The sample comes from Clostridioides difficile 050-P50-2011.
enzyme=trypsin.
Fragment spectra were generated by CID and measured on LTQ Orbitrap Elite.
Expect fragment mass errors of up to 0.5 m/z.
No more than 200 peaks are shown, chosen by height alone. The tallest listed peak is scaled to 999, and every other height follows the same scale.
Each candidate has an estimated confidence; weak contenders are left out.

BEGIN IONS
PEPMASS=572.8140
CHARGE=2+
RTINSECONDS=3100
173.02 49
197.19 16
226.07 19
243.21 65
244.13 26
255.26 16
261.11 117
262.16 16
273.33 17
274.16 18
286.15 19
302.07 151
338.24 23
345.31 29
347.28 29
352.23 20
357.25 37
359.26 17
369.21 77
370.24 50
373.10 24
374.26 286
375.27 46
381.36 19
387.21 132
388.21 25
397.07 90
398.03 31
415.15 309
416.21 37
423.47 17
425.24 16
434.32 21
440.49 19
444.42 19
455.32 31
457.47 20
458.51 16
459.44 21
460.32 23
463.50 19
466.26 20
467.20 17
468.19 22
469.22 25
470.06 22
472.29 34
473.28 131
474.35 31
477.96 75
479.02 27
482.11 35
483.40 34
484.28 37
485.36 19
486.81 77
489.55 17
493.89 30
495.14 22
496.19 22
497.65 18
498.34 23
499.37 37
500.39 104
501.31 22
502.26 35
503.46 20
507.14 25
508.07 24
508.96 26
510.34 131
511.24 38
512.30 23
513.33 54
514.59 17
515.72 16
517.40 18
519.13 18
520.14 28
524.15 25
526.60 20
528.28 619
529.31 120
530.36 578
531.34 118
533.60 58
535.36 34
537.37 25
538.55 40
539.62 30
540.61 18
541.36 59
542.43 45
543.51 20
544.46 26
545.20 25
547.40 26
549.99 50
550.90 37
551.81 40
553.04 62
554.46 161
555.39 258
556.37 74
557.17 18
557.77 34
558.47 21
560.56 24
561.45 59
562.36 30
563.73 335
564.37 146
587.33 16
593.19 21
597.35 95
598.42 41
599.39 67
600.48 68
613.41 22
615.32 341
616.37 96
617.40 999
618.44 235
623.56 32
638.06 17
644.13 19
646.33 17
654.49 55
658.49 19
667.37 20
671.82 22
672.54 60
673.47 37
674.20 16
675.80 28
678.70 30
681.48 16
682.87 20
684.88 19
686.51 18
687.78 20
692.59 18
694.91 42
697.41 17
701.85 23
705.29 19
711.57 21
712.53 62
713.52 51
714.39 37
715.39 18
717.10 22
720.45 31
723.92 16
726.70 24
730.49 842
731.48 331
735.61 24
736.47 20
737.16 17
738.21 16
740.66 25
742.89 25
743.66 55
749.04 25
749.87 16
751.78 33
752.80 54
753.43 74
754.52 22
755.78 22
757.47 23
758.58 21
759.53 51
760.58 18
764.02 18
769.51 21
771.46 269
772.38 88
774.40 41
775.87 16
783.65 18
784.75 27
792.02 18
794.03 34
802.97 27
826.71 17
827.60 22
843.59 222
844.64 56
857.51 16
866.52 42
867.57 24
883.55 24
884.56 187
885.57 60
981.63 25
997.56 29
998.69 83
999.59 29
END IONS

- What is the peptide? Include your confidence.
  1. GDEILSGVINK	almost certain

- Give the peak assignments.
  b2 (173.02), y2 (261.11), b3 (302.07), y3 (374.26), y3 isotope (375.27), a4 (387.21), b4-H2O (397.07), b4-H2O isotope (398.03), b4 (415.15), b4 isotope (416.21), y4 (473.28), y4 isotope (474.35), b5-H2O (510.34), b5-H2O isotope (511.24), b5 (528.28), b5 isotope (529.31), y5 (530.36), y5 isotope (531.34), precursor-H2O++ (563.73), b6-H2O (597.35), b6-H2O isotope (598.42), y6-H2O (599.39), b6 (615.32), b6 isotope (616.37), y6 (617.40), y6 isotope (618.44), y7 (730.49), y7 isotope (731.48), b8-H2O (753.43), b8-H2O isotope (754.52), b8 (771.46), b8 isotope (772.38), y8 (843.59), y8 isotope (844.64), b9-H2O (866.52), b9-H2O isotope (867.57), b9 (884.56), b9 isotope (885.57), b10 (998.69), b10 isotope (999.59)

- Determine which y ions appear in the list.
  y2, y3, y4, y5, y6, y7 and y8.